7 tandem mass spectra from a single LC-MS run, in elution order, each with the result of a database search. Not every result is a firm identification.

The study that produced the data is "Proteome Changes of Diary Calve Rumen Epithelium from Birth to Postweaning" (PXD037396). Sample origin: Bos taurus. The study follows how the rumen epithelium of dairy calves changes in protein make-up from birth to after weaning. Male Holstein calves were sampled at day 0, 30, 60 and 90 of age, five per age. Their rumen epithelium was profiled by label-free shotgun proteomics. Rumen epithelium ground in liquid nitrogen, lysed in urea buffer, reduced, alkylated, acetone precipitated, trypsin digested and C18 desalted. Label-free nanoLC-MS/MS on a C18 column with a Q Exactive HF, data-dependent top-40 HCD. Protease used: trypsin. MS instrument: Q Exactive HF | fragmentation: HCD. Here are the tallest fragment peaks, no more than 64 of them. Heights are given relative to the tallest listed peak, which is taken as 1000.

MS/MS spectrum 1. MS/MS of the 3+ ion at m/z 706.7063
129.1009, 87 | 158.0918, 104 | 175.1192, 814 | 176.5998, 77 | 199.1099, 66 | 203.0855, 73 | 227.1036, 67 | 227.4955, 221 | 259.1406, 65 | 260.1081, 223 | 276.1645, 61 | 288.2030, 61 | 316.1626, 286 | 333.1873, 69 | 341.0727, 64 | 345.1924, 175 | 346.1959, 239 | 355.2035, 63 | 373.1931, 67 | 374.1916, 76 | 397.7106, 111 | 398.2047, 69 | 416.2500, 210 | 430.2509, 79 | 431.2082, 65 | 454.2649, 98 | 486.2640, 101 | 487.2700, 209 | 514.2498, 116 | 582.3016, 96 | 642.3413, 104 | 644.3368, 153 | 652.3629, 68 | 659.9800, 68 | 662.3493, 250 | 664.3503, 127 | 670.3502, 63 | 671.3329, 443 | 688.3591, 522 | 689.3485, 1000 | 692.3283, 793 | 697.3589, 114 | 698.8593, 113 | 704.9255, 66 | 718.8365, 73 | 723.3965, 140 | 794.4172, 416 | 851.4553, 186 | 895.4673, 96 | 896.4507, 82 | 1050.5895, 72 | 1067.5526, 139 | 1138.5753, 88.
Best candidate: KPEVPTAQQATATPSGHPTAK via the M+1 peak
Reliability: 99%
Competing matches: none in contention
Modified residues: none
Calculated mass: 2116.0913 Da
Share of listed intensity explained: 34%
Source protein: Treacle ribosome biosis factor 1 (TCOF1, E1BHU1)
Organism: Bos taurus
Fragment annotation:
689.3485	y14-NH3(2+)
794.4172	y8
662.3493	b13(2+)
416.2500	y4
851.4553	b8
723.3965	b7
1067.5526	y11
697.3589	y7
397.7106	y8(2+)
454.2649	b4
895.4673	y9
1138.5753	y12
129.1009	y1-H2O
398.2047	PTAQ internal
652.3629	b6
355.2035	b3
276.1645	b5(2+)

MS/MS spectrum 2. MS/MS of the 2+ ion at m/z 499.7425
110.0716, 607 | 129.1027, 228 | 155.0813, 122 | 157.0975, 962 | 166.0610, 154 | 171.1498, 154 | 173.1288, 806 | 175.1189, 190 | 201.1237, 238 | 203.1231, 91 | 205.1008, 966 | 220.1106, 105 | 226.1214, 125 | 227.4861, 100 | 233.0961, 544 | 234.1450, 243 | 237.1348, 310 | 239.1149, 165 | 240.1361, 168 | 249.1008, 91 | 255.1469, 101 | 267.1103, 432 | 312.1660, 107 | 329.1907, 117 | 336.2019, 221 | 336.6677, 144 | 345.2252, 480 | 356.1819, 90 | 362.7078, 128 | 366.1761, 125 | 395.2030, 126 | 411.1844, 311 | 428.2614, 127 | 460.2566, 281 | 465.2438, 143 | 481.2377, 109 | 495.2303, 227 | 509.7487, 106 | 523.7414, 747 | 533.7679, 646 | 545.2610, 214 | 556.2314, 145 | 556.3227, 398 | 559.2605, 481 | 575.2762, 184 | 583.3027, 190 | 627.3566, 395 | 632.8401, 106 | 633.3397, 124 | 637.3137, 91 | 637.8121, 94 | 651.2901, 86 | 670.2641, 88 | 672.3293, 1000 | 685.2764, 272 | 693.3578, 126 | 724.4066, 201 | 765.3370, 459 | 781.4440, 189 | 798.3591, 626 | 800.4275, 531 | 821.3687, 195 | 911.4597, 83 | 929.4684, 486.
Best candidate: SLLEGQDSK with a sodium ion in place of a proton (+21.982 Da); the site is not settled
Reliability: 75%
Competing matches: none in contention
Fragment annotation:
173.1288	a2
798.3591	y7
765.3370	b7
685.2764	y6
234.1450	y2
201.1237	b2
129.1027	y1-H2O
556.2314	y5

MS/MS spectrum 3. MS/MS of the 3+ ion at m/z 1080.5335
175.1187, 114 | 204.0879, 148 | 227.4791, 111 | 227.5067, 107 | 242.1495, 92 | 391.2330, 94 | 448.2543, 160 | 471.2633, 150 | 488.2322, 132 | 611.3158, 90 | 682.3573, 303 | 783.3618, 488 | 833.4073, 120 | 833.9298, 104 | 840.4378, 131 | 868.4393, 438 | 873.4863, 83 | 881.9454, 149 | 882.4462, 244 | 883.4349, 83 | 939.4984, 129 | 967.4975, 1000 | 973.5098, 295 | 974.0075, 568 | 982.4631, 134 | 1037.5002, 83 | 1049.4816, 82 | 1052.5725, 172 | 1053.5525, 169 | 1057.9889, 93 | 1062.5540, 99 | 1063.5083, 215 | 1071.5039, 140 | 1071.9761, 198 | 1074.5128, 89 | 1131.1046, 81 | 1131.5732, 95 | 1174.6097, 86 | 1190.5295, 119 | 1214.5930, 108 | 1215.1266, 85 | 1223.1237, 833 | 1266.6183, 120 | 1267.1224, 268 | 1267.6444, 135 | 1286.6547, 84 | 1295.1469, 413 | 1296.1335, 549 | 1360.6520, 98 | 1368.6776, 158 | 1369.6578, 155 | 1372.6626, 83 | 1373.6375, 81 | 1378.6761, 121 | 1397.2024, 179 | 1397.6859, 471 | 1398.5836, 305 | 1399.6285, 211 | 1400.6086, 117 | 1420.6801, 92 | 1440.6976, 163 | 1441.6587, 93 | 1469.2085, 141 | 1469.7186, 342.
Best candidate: TSLGSGFGSPSVTDSRPLNPSAYSSTTLPAQR via the M+1 peak
Reliability: 90%
Competing matches: none in contention
Modified residues: none
Calculated mass: 3237.5902 Da
Share of listed intensity explained: 34%
Source protein: Plakophilin 4 (PKP4, F1MJ11)
Organism: Bos taurus
Fragment annotation:
1223.1237	y23(2+)
974.0075	y18(2+) isotope
1295.1469	y25(2+)
1469.7186	y29(2+) isotope
973.5098	y18(2+)
1267.1224	y24(2+) isotope
1397.2024	y27(2+)
1440.6976	y28(2+)
1368.6776	y26(2+)
471.2633	y4
1469.2085	y29(2+)
1378.6761	y13
1266.6183	y24(2+)
175.1187	y1
1214.5930	y23-NH3(2+)
1074.5128	precursor-NH3(3+)
1174.6097	y22(2+)
1286.6547	y25-NH3(2+)
873.4863	y8

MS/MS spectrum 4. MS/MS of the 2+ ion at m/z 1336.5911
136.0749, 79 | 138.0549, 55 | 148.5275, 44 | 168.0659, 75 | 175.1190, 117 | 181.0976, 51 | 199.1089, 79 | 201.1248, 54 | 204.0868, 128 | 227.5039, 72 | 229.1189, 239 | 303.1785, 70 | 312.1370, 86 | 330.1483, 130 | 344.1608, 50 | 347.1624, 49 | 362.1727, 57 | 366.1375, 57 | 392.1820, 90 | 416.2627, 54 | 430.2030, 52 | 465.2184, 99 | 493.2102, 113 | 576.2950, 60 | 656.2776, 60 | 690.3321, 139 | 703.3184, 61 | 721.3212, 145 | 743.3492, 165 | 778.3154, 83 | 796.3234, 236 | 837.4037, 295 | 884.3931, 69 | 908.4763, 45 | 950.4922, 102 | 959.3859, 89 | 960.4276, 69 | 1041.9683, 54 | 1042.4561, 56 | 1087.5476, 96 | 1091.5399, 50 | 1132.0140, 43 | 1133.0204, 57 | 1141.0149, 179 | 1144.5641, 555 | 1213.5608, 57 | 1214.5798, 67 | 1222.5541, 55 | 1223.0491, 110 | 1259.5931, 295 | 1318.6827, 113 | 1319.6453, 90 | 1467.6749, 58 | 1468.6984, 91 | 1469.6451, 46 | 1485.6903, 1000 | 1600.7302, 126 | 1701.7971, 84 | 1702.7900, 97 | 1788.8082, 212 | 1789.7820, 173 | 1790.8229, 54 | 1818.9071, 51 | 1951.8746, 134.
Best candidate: VEYPTMYSTDPEN[Deamidated]GHIFNC[Carbamidomethyl]IQR
Reliability: 99%
Competing matches: none in contention
Modified residues: deamidation on N13 and carbamidomethylation on C19
Calculated mass: 2671.1683 Da
Share of listed intensity explained: 72%
Fragment annotation:
1485.6903	y12
1144.5641	y9
837.4037	y6
1259.5931	y10
229.1189	b2
1788.8082	y15
1141.0149	y19(2+)
743.3492	y12(2+)
721.3212	b6
690.3321	y5
1951.8746	y16
330.1483	PTM internal
1600.7302	y13
175.1190	y1
493.2102	YPTM internal
1223.0491	y20(2+) isotope
950.4922	y7
1702.7900	y14 isotope
1087.5476	y8
392.1820	b3
312.1370	PTM-H2O internal
1701.7971	y14
136.0749	Imm-Y
199.1089	PT internal
303.1785	y2
884.3931	b7
703.3184	b6-H2O
576.2950	y4
1467.6749	y12-H2O
362.1727	YPT internal
1222.5541	y20(2+)
201.1248	a2
1041.9683	y17(2+)
416.2627	y3
181.0976	PT-H2O internal
344.1608	YPT-H2O internal
1132.0140	y19-H2O(2+)

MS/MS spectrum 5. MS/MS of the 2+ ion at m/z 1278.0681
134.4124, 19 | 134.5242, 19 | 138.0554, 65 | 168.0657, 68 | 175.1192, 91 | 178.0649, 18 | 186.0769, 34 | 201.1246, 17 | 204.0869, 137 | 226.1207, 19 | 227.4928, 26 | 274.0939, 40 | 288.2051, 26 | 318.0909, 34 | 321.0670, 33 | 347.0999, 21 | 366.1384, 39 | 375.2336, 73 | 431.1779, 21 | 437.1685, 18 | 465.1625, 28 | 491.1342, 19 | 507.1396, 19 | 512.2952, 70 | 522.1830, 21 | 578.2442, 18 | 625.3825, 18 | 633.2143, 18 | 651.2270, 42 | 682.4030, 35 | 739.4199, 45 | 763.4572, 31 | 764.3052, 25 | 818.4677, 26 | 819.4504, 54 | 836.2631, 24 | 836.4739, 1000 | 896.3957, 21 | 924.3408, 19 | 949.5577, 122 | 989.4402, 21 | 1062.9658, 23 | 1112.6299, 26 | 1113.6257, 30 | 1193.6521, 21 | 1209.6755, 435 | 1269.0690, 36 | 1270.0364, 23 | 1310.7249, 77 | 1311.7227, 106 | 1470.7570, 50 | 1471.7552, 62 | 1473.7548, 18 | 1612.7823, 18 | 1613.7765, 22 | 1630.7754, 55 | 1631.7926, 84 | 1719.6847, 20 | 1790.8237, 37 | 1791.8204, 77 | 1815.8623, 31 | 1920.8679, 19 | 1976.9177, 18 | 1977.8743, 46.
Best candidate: ISDDFGEC[Carbamidomethyl]C[Carbamidomethyl]C[Carbamidomethyl]TPYLPGGLHSLR via the M+1 peak
Reliability: 99%
Competing matches: none in contention
Modified residues: carbamidomethylation on C8, carbamidomethylation on C9 and carbamidomethylation on C10
Calculated mass: 2553.1087 Da
Share of listed intensity explained: 76%
Source protein: Cornifelin (CNFN, Q0VBW2)
Organism: Bos taurus
Fragment annotation:
836.4739	y8
1209.6755	y11
949.5577	y9
1311.7227	y12 isotope
175.1192	y1
1631.7926	y14 isotope
1310.7249	y12
1791.8204	y15 isotope
375.2336	y3
512.2952	y4
1471.7552	y13 isotope
1630.7754	y14
819.4504	y8-NH3
1470.7570	y13
739.4199	y7
1790.8237	y15
1269.0690	precursor-NH3(2+)
682.4030	y6
318.0909	SDD internal
321.0670	C[Carbamidomethyl]C[Carbamidomethyl] internal
1113.6257	y10 isotope
465.1625	SDDF internal
818.4677	y8-H2O
288.2051	y2
1112.6299	y10
764.3052	b7
1613.7765	y14-NH3
347.0999	GEC[Carbamidomethyl] internal
431.1779	b4
924.3408	b8
1612.7823	y14-H2O
578.2442	b5
625.3825	y5
201.1246	b2

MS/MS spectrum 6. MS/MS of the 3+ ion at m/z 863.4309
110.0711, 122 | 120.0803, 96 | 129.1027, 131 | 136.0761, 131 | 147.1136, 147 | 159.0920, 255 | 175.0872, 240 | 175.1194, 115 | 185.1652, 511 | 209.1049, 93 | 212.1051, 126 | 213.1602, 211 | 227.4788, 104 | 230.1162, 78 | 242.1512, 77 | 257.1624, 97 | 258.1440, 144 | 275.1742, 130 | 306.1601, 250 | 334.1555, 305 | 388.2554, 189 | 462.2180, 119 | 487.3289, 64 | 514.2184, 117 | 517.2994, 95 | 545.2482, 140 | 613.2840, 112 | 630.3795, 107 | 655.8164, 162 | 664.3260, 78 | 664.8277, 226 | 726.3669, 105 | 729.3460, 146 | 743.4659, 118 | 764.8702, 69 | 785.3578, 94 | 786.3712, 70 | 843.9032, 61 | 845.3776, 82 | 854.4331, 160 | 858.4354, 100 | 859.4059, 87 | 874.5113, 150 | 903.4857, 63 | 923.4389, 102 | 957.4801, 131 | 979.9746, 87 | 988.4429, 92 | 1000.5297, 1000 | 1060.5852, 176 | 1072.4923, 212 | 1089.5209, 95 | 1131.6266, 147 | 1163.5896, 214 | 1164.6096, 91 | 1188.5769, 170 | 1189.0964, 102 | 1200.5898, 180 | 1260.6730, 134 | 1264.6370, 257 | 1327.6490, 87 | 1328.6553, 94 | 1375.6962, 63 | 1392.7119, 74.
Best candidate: VIETNREN[Deamidated]DKQEAWMLIELQK
Reliability: 55%
Competing matches: VIETN[Deamidated]RENDKQEAWMLIELQK (30%)
Too few site-determining ions to place the modification firmly.
Source protein: Desmoplakin (DSP, E1BKT9)
Organism: Bos taurus
Fragment annotation for the first candidate:
185.1652	a2
159.0920	Imm-W
664.8277	b11(2+)
1072.4923	b9
213.1602	b2
388.2554	y3
1200.5898	b10
1060.5852	y8
1188.5769	y19(2+)
655.8164	b11-H2O(2+)
874.5113	y7
1131.6266	y9
147.1136	y1
729.3460	b12(2+)
258.1440	y2-NH3
1260.6730	y10
957.4801	b8
129.1027	y1-H2O
275.1742	y2
743.4659	y6
630.3795	y5
923.4389	b15(2+)
257.1624	y2-H2O
517.2994	y4
1328.6553	b11
979.9746	b16(2+)
242.1512	LQ internal
764.8702	b13(2+)

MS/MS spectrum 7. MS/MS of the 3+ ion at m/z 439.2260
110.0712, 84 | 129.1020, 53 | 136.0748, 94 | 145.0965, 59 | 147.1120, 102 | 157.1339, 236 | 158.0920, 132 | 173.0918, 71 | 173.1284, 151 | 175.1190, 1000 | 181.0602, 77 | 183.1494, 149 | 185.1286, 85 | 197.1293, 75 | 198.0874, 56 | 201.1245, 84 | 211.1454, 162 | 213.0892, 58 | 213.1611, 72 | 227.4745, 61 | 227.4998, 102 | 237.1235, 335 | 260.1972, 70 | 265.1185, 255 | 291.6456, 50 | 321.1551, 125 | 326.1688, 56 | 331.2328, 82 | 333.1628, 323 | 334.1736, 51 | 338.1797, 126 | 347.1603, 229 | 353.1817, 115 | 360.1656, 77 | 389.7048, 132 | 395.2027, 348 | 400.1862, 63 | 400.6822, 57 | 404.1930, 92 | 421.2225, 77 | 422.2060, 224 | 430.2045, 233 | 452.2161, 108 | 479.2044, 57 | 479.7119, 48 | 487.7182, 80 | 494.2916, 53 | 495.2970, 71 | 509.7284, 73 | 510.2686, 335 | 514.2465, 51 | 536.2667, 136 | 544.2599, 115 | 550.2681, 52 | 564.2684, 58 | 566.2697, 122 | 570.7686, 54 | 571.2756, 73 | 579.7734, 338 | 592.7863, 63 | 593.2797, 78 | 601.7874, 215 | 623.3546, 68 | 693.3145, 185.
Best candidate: LALDIEIATYR, carrying a potassium ion in place of a proton (+37.956 Da) at an undetermined site
Reliability: 45%
Competing matches: LALDLEIATYR plus a potassium ion in place of a proton (+37.956 Da), site not determined (45%)
Leucine and isoleucine cannot be told apart here.
Fragment annotation for the first candidate:
175.1190	y1
510.2686	y4
157.1339	a2
422.2060	y3-NH3
601.7874	y10(2+)
693.3145	b6
158.0920	y1-NH3
338.1797	y2
321.1551	y2-NH3
566.2697	y9(2+)
452.2161	y7(2+)
136.0748	Imm-Y
185.1286	b2
593.2797	y10-NH3(2+)
421.2225	y3-H2O
509.7284	y8(2+)
623.3546	y5
592.7863	y10-H2O(2+)